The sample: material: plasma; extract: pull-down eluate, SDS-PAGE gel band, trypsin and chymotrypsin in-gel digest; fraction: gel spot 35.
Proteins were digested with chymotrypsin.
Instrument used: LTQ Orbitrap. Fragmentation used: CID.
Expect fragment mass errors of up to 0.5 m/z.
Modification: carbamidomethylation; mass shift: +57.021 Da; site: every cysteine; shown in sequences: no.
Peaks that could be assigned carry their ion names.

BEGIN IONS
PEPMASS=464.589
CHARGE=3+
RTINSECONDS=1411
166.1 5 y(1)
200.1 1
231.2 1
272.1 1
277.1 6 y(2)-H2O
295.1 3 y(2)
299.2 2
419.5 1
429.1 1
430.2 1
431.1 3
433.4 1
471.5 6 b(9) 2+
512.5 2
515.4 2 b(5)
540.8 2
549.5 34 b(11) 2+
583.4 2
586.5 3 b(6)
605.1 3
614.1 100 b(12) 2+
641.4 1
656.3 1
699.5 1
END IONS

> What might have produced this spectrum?
KADTVAKVQGVEF - 99%

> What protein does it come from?
Apolipoprotein B-100 (APOB, P04114), residues 1852 to 1864.